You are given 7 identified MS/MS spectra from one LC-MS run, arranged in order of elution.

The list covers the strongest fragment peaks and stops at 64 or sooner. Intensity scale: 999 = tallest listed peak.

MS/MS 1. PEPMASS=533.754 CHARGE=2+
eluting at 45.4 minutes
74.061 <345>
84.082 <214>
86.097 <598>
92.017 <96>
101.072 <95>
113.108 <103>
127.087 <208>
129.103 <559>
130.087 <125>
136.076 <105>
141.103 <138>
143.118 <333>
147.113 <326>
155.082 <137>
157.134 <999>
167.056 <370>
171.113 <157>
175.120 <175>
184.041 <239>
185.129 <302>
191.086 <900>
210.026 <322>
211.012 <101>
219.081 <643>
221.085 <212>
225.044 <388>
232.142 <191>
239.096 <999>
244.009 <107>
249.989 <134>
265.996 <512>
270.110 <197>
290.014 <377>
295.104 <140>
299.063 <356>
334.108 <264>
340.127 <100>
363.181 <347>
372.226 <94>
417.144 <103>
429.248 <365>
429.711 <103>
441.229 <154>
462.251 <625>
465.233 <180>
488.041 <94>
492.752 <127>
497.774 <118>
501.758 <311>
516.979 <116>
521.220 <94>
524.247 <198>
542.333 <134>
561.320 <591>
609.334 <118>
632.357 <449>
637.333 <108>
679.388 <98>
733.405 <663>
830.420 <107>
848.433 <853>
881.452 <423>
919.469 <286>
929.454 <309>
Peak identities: 175.120 [y1 +R]; 232.142 [y2 +G]; 363.181 [y3 +M]; 462.251 [y4 +V]; 561.320 [y5 +V]; 632.357 [y6 +A]; 733.405 [y7 +T]; 848.433 [y8 +D]; 919.469 [y9 +A]; 219.081 [b2 +M(+15.99)A]; 334.108 [b3 +D]; 830.420 [y8-H2O]; 155.082 [b2-CH4SO]; 270.110 [b3-CH4SO]; 417.144 [b4-H2O]; 191.086 [a2]; 501.758 [parent-CH4SO^2]; 74.061 [imm(T)]
Candidates, best first:
1. M(+15.99)ADTAVVMGR (99%)

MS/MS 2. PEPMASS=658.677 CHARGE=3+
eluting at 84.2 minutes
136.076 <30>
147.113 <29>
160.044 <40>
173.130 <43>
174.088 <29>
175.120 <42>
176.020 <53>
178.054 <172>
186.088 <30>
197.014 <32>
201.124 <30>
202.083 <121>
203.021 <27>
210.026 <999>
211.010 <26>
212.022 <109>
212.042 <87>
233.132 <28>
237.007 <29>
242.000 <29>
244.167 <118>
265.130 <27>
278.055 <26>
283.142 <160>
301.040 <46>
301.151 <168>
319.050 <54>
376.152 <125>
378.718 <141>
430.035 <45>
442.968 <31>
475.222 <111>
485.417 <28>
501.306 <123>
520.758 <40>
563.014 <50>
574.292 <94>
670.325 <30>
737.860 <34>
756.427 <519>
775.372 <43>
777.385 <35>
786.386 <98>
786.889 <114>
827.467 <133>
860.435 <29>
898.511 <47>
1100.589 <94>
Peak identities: 147.113 [y1 +K]; 501.306 [y5]; 756.427 [y8 +PGT]; 378.718 [y8^2]; 827.467 [y9 +A]; 898.511 [y10 +A]; 1100.589 [y12 +TT]; 202.083 [b2 +NS]; 301.151 [b3 +V]; 775.372 [b7]; 283.142 [b3-H2O]; 174.088 [a2]; 376.152 [internal PYD]; 475.222 [internal VPYD]; 574.292 [internal PYDVV]; 136.076 [imm(Y)]
Candidates, best first:
1. NSVPYDVVTTAAPGTPASVK (90%)

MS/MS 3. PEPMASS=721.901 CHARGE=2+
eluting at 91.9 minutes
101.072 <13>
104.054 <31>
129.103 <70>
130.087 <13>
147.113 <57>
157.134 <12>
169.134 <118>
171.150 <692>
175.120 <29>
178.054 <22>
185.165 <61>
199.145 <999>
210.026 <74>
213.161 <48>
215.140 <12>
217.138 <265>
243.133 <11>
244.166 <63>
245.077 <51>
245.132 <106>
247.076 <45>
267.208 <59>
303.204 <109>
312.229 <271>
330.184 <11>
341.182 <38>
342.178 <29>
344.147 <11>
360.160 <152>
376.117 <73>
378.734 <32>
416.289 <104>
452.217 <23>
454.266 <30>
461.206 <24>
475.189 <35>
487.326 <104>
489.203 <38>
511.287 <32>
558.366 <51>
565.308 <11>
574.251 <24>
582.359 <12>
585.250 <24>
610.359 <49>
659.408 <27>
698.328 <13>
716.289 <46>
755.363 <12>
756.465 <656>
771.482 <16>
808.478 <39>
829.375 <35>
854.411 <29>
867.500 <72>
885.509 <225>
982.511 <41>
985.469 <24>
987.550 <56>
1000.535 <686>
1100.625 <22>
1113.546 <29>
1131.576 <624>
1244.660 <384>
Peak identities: 147.113 [y1 +K]; 303.204 [y3 +GV]; 416.289 [y4 +L]; 487.326 [y5 +A]; 558.366 [y6 +A]; 659.408 [y7 +T]; 756.465 [y8 +P]; 378.734 [y8^2]; 885.509 [y9 +E]; 1000.535 [y10 +D]; 1131.576 [y11 +M]; 1244.660 [y12 +I]; 199.145 [b2 +VV]; 312.229 [b3 +I]; 129.103 [y1-H2O]; 130.087 [y1-NH3]; 867.500 [y9-H2O]; 171.150 [a2]; 185.165 [internal VI-CO]; 213.161 [internal VI]; 217.138 [internal IM-CO]; 245.077 [internal DE]; 245.132 [internal IM]; 247.076 [internal MD]; 341.182 [internal PTAA]; 360.160 [internal IMD]; 376.117 [internal MDE]; 454.266 [internal PTAAL]; 489.203 [internal IMDE]; 511.287 [internal PTAALG]; 104.054 [imm(M)]
Candidates, best first:
1. VVIMDEPTAALGVK (99%)

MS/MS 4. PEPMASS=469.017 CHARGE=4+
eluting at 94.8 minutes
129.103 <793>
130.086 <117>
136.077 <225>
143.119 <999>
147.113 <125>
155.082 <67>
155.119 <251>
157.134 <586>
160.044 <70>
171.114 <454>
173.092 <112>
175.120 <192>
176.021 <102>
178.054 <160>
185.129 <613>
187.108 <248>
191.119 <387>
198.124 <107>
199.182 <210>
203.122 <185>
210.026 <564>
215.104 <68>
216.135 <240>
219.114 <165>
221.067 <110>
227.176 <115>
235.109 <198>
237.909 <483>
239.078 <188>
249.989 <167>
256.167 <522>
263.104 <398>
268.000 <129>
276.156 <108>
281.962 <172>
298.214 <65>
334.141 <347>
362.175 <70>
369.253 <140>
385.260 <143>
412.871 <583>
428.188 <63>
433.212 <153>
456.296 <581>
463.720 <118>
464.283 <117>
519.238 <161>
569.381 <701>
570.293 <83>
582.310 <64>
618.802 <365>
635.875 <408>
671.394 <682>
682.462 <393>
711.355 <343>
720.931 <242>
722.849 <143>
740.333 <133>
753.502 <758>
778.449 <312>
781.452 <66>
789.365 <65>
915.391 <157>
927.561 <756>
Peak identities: 147.113 [y1 +K]; 276.156 [y2 +E]; 216.135 [y5^3 +EKI]; 927.561 [y8 +PAI]; 464.283 [y8^2]; 635.875 [y12^2]; 671.394 [y13^2 +A]; 720.931 [y14^2 +V]; 778.449 [y15^2 +D]; 171.114 [b2 +VA]; 433.212 [b4 +FD]; 129.103 [y1-H2O]; 130.086 [y1-NH3]; 143.119 [a2]; 334.141 [internal AFD]; 362.175 [internal FDV]
Candidates, best first:
1. VAFDVAGASKPAIEKIEK (90%)

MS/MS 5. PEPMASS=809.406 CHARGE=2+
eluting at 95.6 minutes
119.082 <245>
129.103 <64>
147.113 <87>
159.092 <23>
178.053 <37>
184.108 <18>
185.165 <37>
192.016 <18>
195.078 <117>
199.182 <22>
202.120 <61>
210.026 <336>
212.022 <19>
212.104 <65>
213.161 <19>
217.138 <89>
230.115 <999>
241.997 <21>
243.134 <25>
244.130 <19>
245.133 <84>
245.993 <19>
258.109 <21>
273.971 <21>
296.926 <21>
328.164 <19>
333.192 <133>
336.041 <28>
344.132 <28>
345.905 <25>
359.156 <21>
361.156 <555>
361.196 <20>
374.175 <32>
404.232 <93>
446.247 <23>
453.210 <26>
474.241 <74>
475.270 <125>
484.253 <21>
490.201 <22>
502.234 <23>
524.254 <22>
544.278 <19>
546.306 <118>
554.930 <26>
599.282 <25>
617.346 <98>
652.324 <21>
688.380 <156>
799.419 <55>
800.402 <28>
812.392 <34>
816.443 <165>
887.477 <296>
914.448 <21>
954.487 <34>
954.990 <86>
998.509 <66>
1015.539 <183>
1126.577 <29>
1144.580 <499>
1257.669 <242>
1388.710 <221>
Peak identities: 147.113 [y1 +K]; 333.192 [y2 +W]; 404.232 [y3 +A]; 475.270 [y4 +A]; 546.306 [y5 +A]; 617.346 [y6 +A]; 688.380 [y7 +A]; 816.443 [y8 +Q]; 887.477 [y9 +A]; 1015.539 [y10 +Q]; 1144.580 [y11 +E]; 1257.669 [y12 +I]; 1388.710 [y13 +M]; 230.115 [b2 +TQ]; 361.156 [b3 +M]; 474.241 [b4 +I]; 129.103 [y1-H2O]; 799.419 [y8-NH3]; 998.509 [y10-NH3]; 1126.577 [y11-H2O]; 212.104 [b2-H2O]; 344.132 [b3-NH3]; 202.120 [a2]; 446.247 [a4]; 800.402 [parent-H2O^2]; 217.138 [internal MI-CO]; 243.134 [internal IE]; 245.133 [internal MI]; 258.109 [internal EQ]; 328.164 [internal QAQ]; 374.175 [internal MIE]; 502.234 [internal QMIE]; 159.092 [imm(W)]
Candidates, best first:
1. TQMIEQAQAAAAAWK (99%)

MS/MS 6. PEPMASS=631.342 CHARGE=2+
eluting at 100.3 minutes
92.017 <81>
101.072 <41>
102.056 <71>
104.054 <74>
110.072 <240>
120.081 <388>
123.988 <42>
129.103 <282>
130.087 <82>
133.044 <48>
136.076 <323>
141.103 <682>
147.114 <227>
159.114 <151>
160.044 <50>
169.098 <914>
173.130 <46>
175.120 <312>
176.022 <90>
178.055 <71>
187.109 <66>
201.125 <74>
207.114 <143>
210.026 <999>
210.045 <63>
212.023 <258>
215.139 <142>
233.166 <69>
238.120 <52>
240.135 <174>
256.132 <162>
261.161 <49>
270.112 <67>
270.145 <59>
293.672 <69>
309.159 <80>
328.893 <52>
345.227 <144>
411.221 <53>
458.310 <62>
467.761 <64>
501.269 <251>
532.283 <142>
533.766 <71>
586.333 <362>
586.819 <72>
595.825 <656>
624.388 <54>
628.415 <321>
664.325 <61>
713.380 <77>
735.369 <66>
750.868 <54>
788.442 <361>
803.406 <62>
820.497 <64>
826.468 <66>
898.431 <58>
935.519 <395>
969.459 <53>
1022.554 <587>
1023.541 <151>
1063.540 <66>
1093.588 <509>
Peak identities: 175.120 [y1 +R]; 345.227 [y3 +GL]; 458.310 [y4 +I]; 628.415 [y6 +GL]; 788.442 [y7 +C(+57.02)]; 935.519 [y8 +F]; 1022.554 [y9 +S]; 1093.588 [y10 +A]; 595.825 [y11^2 +P]; 169.098 [b2 +AP]; 240.135 [b3 +A]; 586.819 [y11-H2O^2]; 309.159 [b4-H2O]; 141.103 [a2]; 238.120 [internal PAS-H2O]; 256.132 [internal PAS]; 120.081 [imm(F)]; 133.044 [imm(C(cam))]
Candidates, best first:
1. APASFC(+57.02)GLIGLR (99%)

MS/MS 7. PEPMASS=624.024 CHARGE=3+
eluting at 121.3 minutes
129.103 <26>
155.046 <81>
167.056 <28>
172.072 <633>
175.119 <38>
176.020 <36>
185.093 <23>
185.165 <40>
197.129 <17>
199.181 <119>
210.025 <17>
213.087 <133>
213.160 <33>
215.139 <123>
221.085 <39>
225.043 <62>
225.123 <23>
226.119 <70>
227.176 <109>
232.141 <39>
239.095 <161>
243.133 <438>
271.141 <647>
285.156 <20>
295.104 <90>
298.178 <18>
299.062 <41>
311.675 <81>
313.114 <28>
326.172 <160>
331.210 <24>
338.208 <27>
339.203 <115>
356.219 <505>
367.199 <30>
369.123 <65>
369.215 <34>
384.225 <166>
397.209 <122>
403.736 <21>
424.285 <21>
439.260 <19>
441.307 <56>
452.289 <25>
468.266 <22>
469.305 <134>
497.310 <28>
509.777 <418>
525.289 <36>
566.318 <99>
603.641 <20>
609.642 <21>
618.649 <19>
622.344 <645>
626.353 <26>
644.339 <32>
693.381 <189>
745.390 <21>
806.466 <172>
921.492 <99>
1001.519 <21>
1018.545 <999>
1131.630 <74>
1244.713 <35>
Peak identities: 175.119 [y1 +R]; 232.141 [y2 +G]; 331.210 [y3 +V]; 468.266 [y4 +H]; 525.289 [y5 +G]; 622.344 [y6 +P]; 311.675 [y6^2]; 693.381 [y7 +A]; 806.466 [y8 +L]; 403.736 [y8^2]; 921.492 [y9 +D]; 1018.545 [y10 +P]; 509.777 [y10^2]; 1131.630 [y11 +L]; 566.318 [y11^2]; 1244.713 [y12 +L]; 172.072 [b2 +GN]; 271.141 [b3 +V]; 384.225 [b4 +I]; 497.310 [b5 +I]; 626.353 [b6 +E]; 1001.519 [y10-NH3]; 155.046 [b2-NH3]; 367.199 [b4-NH3]; 185.093 [internal PD-CO]; 185.165 [internal VI-CO]; 199.181 [internal II-CO]; 213.087 [internal PD]; 213.160 [internal VI]; 215.139 [internal IE-CO]; 225.123 [internal IE-H2O]; 226.119 [internal APG]; 227.176 [internal II]; 243.133 [internal IE]; 326.172 [internal LPD]; 338.208 [internal IIE-H2O]; 339.203 [internal LAPG]; 356.219 [internal IIE]; 397.209 [internal PDLA]; 469.305 [internal IIEL]
Candidates, best first:
1. GNVIIELLPDLAPGHVGR (99%)

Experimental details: Digest: trypsin. Which instrument? Q Exactive.